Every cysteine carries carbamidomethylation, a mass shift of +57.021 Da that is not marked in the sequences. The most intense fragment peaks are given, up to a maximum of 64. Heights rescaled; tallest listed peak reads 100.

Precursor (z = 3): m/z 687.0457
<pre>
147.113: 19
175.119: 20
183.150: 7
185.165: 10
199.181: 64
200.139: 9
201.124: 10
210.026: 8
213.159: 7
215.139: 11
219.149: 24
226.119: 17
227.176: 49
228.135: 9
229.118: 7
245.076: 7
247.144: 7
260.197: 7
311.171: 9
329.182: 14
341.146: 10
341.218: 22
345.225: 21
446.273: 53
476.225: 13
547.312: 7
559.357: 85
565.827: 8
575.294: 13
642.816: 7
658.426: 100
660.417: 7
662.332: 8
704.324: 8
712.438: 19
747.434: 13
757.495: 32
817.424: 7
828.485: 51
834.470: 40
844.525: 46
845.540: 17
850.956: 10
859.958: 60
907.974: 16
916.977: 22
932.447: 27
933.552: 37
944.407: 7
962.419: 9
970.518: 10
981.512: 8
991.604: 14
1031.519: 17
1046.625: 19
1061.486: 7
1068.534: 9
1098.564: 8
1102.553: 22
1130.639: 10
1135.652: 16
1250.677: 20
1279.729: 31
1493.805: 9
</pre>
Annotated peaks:
- 175.119: y(1)
- 185.165: internal VI-CO
- 199.181: a(2)
- 200.139: internal LN-CO
- 213.159: internal VI
- 215.139: internal IT
- 226.119: internal PQ
- 227.176: b(2)
- 228.135: internal LN
- 341.146: internal PQD
- 341.218: b(3)
- 345.225: y(3)
- 446.273: y(4)
- 559.357: y(5)
- 642.816: b(12)-H2O++
- 658.426: y(6)
- 757.495: y(7)
- 844.525: y(8)
- 850.956: y(16)-H2O++
- 859.958: y(16)++
- 907.974: y(17)-H2O++
- 916.977: y(17)++
- 981.512: b(9)
- 991.604: y(9)
- 1068.534: b(10)
- 1135.652: y(11)
- 1250.677: y(12)
- 1493.805: y(14)
Candidates:
#1 LLNPQDKDGSFSVVITGLR (confidence 0.99)
Formula: C91H151N25O29
Calculated mass: 2058.1110 Da
Mass error: +2.1 ppm
Matched intensity: 59%
Neutral mass: 2058.115 Da
Residues the ladder does not order: P4-Q5, D6-K7, G17-L18
Probably co-isolated: ISQIVSSITASLR, charge 2, m/z 687.90; its peaks: b(2) 201.124, b(3) 329.182, y(7) 747.434, b(8) 828.485, y(8) 834.470, y(10) 1046.625

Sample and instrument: Species of origin: Homo sapiens. Conditions of this sample: material: lung tissue; clinical group: lung adenocarcinoma tumor; method: nanoLC-MS/MS, Q Exactive Plus, data-dependent, label-free. The method of fragmentation was HCD.